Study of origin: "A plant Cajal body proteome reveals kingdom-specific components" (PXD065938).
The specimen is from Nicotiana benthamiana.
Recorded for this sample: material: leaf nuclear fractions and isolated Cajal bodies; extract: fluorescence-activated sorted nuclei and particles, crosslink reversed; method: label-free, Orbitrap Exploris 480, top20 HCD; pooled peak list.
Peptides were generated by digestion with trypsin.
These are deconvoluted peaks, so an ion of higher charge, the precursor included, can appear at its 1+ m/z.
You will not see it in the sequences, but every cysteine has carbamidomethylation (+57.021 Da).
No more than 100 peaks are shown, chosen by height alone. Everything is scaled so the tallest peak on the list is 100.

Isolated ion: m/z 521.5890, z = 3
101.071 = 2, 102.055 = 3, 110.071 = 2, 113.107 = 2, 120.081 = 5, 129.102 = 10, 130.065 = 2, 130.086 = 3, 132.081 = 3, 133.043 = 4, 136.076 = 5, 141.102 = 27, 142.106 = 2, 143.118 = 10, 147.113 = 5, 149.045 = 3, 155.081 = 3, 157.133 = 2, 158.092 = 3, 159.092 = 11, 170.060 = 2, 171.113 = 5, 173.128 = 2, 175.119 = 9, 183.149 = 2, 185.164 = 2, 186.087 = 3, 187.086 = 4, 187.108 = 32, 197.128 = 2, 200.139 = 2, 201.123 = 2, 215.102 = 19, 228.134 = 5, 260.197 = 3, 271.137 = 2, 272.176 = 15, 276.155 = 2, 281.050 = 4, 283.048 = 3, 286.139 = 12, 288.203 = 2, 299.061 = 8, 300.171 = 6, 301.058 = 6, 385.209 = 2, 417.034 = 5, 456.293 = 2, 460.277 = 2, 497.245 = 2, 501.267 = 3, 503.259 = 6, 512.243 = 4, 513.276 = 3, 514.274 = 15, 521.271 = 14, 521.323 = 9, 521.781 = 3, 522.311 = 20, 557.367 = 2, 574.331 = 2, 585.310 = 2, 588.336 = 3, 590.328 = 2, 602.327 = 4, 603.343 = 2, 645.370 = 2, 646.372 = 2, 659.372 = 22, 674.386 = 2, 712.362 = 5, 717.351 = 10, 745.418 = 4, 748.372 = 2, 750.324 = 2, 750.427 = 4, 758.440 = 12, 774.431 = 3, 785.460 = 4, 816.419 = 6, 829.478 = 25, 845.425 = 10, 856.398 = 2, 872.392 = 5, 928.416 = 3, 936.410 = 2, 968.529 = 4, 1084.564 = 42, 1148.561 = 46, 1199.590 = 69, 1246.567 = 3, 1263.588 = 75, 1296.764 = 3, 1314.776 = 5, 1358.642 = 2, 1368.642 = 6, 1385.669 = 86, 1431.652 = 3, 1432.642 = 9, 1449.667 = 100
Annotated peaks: [(101.071, "imm(Q)"), (136.076, "imm(Y)"), (158.092, "y(1)-17"), (159.092, "imm(W)"), (175.119, "y(1)"), (272.176, "a(2)"), (300.171, "b(2)"), (497.245, "y(4)-17"), (501.267, "y(8)^2"), (514.274, "y(4)"), (585.310, "y(5)"), (748.372, "y(6)"), (845.425, "y(7)"), (1084.564, "y(9)-64"), (1148.561, "y(9)"), (1199.590, "y(10)-64"), (1246.567, "y(10)-17"), (1263.588, "y(10)"), (1385.669, "y(11)-64"), (1431.652, "y(11)-18"), (1432.642, "y(11)-17"), (1449.667, "y(11)")]
Best candidate: IWDM[+15.9949]RPYAPQNR, almost certain, 99%
PTMs: oxidation on M4
Calculated monoisotopic mass: 1561.7460 Da
Precursor mass error: -0.5 ppm
Explained intensity: 55%
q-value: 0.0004
Precursor neutral mass: 1561.745 Da
Stretches of unproven order: P9-N11